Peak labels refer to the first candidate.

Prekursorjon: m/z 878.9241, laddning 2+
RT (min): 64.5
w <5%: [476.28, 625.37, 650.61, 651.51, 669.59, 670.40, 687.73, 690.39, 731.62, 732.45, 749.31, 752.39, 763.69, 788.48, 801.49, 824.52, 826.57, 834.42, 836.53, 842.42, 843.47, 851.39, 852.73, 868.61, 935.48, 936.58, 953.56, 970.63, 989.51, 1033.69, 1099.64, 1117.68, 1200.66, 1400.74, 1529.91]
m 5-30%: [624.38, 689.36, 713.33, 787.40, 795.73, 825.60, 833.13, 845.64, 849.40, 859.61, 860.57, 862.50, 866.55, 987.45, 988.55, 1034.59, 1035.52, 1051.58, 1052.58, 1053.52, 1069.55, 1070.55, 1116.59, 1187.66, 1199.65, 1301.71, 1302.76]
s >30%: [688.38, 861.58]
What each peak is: 476.28 (y(4)); 688.38 (y(6)); 787.40 (y(7)); 988.55 (y(9)); 1116.59 (y(10)); 1187.66 (y(11)); 1301.71 (y(12)); 1400.74 (y(13)); 1529.91 (y(14)); 1069.55 (b(10)); 670.40 (y(6)-H2O); 1099.64 (y(10)-NH3); 624.38 (b(6)-NH3); 752.39 (b(7)-NH3); 866.55 (b(8)-NH3); 953.56 (b(9)-NH3); 1051.58 (b(10)-H2O); 1052.58 (b(10)-NH3); 625.37 (b(6)-NH3+i); 689.36 (y(6)+i); 788.48 (y(7)+i); 989.51 (y(9)+i); 1053.52 (b(10)-NH3+i); 1070.55 (b(10)+i); 1117.68 (y(10)+i); 1302.76 (y(12)+i)
ID: QVEVNAQNSVPDEEAK
Certainty: 99%
Modifications: none; Chemical formula: C72H117N21O30; Calculated mass: 1755.8275 Da; Matched intensity: 58%; Backbone bonds with an ion: 9 of 15; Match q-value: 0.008; Protein: Caldesmon (CALD1, Q05682); Position in protein: 65-80; Organism: Homo sapiens; Order not shown by the fragments: Q1-V2, N8-S9, P11-D12, E13-K16

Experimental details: organism=Homo sapiens. The sample: material: carotid atherosclerotic plaque tissue; clinical group: carotid atherosclerosis; method: SDS-PAGE in-gel tryptic digest, label-free LC-MS/MS; fraction: gel band 4. Protein digestion was performed with trypsin. Precursor fragmentation: CID. MS2 resolution: low (0.5 m/z tolerance).